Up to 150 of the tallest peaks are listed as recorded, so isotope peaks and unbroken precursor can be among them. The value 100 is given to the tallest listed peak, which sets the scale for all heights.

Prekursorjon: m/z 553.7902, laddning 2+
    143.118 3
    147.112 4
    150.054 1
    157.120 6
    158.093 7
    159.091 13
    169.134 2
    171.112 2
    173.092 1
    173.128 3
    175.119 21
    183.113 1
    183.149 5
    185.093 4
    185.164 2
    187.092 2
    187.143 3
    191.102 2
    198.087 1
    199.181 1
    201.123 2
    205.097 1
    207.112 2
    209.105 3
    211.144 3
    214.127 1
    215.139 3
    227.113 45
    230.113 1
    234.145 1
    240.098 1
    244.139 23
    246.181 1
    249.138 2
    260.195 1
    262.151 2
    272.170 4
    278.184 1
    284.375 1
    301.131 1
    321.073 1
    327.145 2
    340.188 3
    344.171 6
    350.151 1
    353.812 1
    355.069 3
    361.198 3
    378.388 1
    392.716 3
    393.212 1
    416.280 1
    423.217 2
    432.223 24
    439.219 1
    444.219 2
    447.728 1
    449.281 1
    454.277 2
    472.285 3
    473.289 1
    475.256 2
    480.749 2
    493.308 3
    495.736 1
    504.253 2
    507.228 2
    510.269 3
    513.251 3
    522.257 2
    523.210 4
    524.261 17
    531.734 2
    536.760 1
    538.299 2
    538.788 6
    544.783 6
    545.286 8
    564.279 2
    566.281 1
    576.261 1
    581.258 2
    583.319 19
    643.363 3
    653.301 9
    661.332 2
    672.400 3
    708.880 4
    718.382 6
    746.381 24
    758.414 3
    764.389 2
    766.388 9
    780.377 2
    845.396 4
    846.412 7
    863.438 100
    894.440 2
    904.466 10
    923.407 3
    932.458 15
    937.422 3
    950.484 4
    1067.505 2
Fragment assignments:
* 175.119 = y1
* 361.198 = y2
* 524.261 = y3
* 653.301 = y4
* 766.388 = y5
* 863.438 = y6
* 432.223 = y6^2+
* 510.269 = y7^2+
* 244.139 = b2
* 454.277 = b4
* 583.319 = b5
* 746.381 = b6
* 932.458 = b7
* 158.093 = y1-NH3
* 344.171 = y2-NH3
* 507.228 = y3-NH3
* 846.412 = y6-NH3
* 423.217 = y6-H2O^2+
* 227.113 = b2-NH3
* 718.382 = a6
* 904.466 = a7
* 544.783 = prec-H2O^2+
* 183.149 = internal PL-CO
* 211.144 = internal PL
* 340.188 = internal PLE
* 350.151 = internal YW
* 159.091 = immonium W
Proposed peptides:
  SRPLEYWR, probability 0.99
Modifications: none
Monoisotopic mass: 1105.5669 Da
Precursor error: -0.9 ppm
Matched intensity: 69%
Observed mass: 1105.566 Da

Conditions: Sample source (organism): Arabidopsis thaliana. Arabidopsis cell cultures expressing GSrhino-tagged baits; GSrhino affinity pull-down, on-bead tryptic digestion; LC-MS/MS on Q Exactive; NSAF-based filtering against a control AP-MS dataset. Conditions of this sample: material: cell suspension culture; extract: GSrhino affinity purification, on-bead digest. enzyme=trypsin. Instrument of acquisition: Q Exactive.